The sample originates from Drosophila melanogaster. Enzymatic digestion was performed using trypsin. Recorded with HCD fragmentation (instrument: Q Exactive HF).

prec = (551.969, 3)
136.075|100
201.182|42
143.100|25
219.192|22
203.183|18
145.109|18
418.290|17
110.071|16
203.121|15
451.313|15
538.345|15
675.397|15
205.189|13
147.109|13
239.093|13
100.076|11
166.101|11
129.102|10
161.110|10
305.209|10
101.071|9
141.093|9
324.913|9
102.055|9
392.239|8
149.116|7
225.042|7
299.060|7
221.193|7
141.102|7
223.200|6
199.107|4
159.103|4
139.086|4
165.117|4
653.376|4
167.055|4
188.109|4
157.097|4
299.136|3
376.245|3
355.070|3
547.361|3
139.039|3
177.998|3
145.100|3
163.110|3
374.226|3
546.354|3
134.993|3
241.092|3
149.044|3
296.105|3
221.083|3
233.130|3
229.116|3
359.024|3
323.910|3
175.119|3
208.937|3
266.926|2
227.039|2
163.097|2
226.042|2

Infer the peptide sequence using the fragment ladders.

Converting the precursor at m/z 551.969 (3+) to neutral mass gives 1652.885 Da.

y ions: C-terminus first, starting mass water plus a proton (19.018):
y1 451.313: +432.295 = K(+304.21)
y2 538.345: +87.032 = S
y3 653.376: +115.031 = D
Delta mass, final y ion to intact peptide (MH+): 1000.52 = unidentified residues

Take a proton (1.007) as the start and read the b series from the N-terminus:
b1 418.290: +417.283 = L/I with the terminal +304.21
b2 546.354: +128.064 = Q
b3 675.397: +129.043 = E

Given the precursor mass, the b ion at 675.397 and the y ion at 653.376 break bonds that are 326.13 apart: tentatively Y + Y

That gives [iTRAQ8plex]-LQE[326.13 Da]DSK[iTRAQ8plex]; these steps do not settle the rest. L = Leu or Ile.

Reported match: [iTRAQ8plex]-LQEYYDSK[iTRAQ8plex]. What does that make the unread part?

- YY: calculated 326.127, observed 326.13
The whole peptide comes to 1652.887 Da, against 1652.885 measured.

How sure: 98%
Identified fragments: 101.071 Q immonium; 102.055 E immonium; 136.075 Y immonium; 305.209 whole tag; 418.290 b1; 451.313 y1; 538.345 y2; 546.354 b2; 653.376 y3; 675.397 b3